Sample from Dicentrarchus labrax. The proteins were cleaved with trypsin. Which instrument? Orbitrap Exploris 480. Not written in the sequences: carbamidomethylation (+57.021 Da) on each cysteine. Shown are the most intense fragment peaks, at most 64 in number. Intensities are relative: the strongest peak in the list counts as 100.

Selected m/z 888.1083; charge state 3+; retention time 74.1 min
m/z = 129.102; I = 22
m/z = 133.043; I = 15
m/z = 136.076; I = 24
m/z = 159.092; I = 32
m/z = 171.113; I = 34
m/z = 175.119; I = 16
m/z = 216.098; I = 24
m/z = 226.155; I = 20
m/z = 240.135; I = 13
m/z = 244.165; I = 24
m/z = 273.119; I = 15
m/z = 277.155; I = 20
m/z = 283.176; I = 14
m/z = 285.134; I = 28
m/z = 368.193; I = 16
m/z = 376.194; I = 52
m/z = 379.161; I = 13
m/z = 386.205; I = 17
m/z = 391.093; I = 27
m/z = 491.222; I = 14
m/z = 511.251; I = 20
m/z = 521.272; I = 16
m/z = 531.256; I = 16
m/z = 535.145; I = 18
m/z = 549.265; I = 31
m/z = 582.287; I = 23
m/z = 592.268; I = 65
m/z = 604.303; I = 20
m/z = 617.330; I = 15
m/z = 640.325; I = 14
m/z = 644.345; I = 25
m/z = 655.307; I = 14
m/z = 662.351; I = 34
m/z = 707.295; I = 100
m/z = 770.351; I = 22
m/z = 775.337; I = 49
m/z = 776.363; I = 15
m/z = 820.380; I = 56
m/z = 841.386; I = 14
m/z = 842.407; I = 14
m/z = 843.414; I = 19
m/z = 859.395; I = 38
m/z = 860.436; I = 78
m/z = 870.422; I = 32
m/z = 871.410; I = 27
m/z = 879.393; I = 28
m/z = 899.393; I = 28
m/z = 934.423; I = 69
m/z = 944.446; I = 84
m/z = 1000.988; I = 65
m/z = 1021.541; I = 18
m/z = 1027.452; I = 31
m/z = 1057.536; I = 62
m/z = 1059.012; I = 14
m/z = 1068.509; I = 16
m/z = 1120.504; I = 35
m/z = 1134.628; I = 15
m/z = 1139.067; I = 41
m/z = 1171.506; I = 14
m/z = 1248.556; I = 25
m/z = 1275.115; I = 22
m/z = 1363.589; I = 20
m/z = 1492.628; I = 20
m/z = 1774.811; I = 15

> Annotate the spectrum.
y1 = 175.12; y3 = 376.19; y4 = 491.22; y5 = 592.27; y6 = 707.30; y7 = 820.38; y8 = 934.42; y9 = 1120.50; y10 = 1248.56; y11 = 1363.59; y12 = 1492.63; y14^2 = 859.40; y15 = 1774.81; y16^2 = 944.45; y17^2 = 1000.99; y18^2 = 1057.54; y19^2 = 1139.07; y22^2 = 1275.12; b2 = 171.11; b4 = 386.21; b5 = 549.27; b6 = 662.35; y15-17^2 = 879.39; b3-18 = 240.14; b4-18 = 368.19; b5-18 = 531.26; b6-18 = 644.35; a5 = 521.27; int. SQ = 216.10; int. PK = 226.16; int. GSQ = 273.12; int. YL = 277.16; int. GPK = 283.18; int. SQY = 379.16; imm(Y) = 136.08; imm(W) = 159.09

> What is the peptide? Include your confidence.
LGSQYLIIGPKEDQWNIDTDSNR
Estimated confidence: near certain
Alternatives: none found

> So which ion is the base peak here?
The peak at m/z 707.295 is assigned to y6, which represents the last 6 residues (DTDSNR), charge 1+.

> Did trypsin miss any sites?
The peptide has 1, after K11.

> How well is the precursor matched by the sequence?
theoretical_mz=888.1084; error=-0.1 ppm.

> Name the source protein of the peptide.
Complement component c3b, tandem duplicate 1 (LOC127354096, A0A8C4GSL5), residues 1715 to 1737.